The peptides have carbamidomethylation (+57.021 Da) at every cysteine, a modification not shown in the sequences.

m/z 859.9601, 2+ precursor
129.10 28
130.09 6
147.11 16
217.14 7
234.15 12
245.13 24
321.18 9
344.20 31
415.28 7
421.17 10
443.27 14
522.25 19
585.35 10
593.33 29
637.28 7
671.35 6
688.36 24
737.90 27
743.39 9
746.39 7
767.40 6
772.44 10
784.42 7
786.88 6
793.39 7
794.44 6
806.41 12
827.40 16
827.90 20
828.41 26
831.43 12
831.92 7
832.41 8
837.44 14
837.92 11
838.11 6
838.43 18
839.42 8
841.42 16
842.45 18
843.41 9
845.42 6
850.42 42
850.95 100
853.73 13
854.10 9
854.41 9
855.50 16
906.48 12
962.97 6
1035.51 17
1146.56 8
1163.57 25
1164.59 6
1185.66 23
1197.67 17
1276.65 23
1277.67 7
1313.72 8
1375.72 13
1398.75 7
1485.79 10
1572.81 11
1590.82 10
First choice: MLVVLQELRDSNSSK 99%
Modified residues: none | Formula: C72H127N21O25S | Theoretical neutral mass: 1717.9033 Da | Mass error: +1.4 ppm | Observed mass: 1717.906 Da | Residues the ladder does not order: S11-N12
Marked peaks:
y1-H2O+	129.10
y1-NH3+	130.09
y1+	147.11
a2+	217.14
y2+	234.15
b2+	245.13
y3+	321.18
b3+	344.20
a4+	415.28
b4+	443.27
y5+	522.25
y6+	637.28
y12++	688.36
y13++	737.90
b13++	743.39
y7+	793.39
y14++	794.44
parent-H2O++	850.95
y8+	906.48
y9+	1035.51
y10-NH3+	1146.56
y10+	1163.57
b10+	1197.67
y11+	1276.65
y12+	1375.72
b12+	1398.75
b13+	1485.79
b14+	1572.81

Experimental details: Sample details: run type: standard. Ions fragmented via HCD. Material: synthetic peptides.